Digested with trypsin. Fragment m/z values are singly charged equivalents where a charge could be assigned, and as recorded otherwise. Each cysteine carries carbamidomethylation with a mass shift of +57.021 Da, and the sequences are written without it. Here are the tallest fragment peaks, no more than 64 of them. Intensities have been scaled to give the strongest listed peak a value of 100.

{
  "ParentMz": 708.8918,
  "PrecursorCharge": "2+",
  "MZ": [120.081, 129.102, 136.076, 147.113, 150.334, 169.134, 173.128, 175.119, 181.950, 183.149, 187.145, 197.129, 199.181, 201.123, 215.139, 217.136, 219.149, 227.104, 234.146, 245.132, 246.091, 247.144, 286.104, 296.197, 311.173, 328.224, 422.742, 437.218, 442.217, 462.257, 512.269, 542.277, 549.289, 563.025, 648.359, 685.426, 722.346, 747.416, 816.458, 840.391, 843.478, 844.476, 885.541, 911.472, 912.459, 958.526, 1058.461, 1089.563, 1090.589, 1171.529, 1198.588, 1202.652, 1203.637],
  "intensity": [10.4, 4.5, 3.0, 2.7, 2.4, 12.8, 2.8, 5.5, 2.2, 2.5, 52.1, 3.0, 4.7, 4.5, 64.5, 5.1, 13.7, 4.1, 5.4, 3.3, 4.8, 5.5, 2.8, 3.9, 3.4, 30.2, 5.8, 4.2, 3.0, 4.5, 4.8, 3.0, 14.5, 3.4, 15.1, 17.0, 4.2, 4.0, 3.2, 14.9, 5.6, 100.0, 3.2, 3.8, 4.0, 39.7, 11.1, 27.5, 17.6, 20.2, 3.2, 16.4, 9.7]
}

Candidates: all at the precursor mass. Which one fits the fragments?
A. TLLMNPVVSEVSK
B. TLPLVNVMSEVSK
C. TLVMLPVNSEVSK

Choice A (TLLMNPVVSEVSK).

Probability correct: 99%
Ion assignments: 129.102 = y1-H2O | 147.113 = y1 | 187.145 = a2 | 197.129 = b2-H2O | 215.139 = b2 | 217.136 = int(LM-CO) | 234.146 = y2 | 245.132 = int(LM) | 246.091 = int(MN) | 296.197 = int(PVV) | 311.173 = int(NPV) | 328.224 = b3 | 422.742 = y8²⁺ | 462.257 = y4 | 512.269 = int(PVVSE) | 549.289 = y5 | 648.359 = y6 | 747.416 = y7 | 844.476 = y8 | 958.526 = y9 | 1089.563 = y10 | 1202.652 = y11